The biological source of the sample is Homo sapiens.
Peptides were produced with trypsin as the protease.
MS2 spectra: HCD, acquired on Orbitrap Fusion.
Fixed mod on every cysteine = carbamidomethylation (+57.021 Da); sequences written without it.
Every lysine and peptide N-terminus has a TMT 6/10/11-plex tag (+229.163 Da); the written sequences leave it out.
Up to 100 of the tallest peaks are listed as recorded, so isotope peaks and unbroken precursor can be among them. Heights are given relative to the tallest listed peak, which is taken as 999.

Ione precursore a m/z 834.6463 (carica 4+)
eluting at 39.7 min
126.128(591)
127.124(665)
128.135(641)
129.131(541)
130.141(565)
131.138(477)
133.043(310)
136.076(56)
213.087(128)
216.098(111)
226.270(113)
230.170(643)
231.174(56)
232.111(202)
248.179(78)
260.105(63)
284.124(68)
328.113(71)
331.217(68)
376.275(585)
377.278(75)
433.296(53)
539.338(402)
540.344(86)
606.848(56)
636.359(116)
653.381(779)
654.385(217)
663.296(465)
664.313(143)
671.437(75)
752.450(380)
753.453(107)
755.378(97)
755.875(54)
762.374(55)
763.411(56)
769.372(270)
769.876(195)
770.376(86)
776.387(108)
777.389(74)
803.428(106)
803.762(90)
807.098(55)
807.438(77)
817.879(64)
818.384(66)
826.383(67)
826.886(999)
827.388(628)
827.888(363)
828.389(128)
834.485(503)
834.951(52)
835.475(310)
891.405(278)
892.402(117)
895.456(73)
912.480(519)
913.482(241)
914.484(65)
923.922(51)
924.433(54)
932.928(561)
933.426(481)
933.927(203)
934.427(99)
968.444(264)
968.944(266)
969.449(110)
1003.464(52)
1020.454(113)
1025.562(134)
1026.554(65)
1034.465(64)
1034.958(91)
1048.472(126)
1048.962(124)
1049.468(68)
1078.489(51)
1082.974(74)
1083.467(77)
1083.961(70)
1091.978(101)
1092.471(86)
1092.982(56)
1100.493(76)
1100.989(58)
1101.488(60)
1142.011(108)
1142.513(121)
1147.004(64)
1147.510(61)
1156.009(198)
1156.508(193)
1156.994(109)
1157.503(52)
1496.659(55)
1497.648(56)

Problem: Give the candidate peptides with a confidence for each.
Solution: TCGDIDECKDPDACSQICVNYK
Posterior probability: 0.99
Competing matches: none close

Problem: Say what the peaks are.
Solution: {"826.886": "b10++", "653.381": "y3+", "127.124": "reporter", "230.170": "intact tag", "128.135": "reporter", "827.388": "b10++ iso1", "126.128": "reporter", "376.275": "y1+", "130.141": "reporter", "932.928": "b12++", "129.131": "reporter", "912.480": "y5+", "933.426": "b12++ iso1", "131.138": "reporter", "663.296": "b4+", "539.338": "y2+", "752.450": "y4+", "827.888": "b10++ iso2", "133.043": "immonium C(cam)", "891.405": "b6+", "769.372": "b9++", "968.944": "b13++ iso1", "968.444": "b13++", "913.482": "y5+ iso1", "654.385": "y3+ iso1", "933.927": "b12++ iso2", "232.111": "int CV-CO", "1156.009": "b16++", "769.876": "b9++ iso1", "1156.508": "b16++ iso1", "1025.562": "y6+", "213.087": "int DP", "828.389": "b10++ iso3", "1048.472": "b14++", "892.402": "b6+ iso1", "636.359": "y3-NH3+", "1020.454": "b7+", "216.098": "int SQ", "969.449": "b13++ iso2", "776.387": "b5+", "753.453": "y4+ iso1", "1091.978": "b15++", "934.427": "b12++ iso3", "1092.471": "b15++ iso1", "770.376": "b9++ iso2", "540.344": "y2+ iso1", "1083.467": "b15-H2O++ iso1", "377.278": "y1+ iso1", "777.389": "b5+ iso1", "1082.974": "b15-H2O++", "895.456": "y5-NH3+", "328.113": "int DPD", "1083.961": "b15-H2O++ iso2", "331.217": "b1+", "284.124": "int PDA", "818.384": "b10-H2O++ iso1", "914.484": "y5+ iso2", "1147.004": "b16-H2O++", "817.879": "b10-H2O++", "260.105": "int CV", "1147.510": "b16-H2O++ iso1", "136.076": "immonium Y", "231.174": "intact tag iso1", "923.922": "b12-H2O++"}

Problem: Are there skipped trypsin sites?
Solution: The count is 1, after K9.

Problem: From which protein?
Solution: Low-density lipoprotein receptor-related protein 8 (LRP8, Q14114), residues 373 to 394.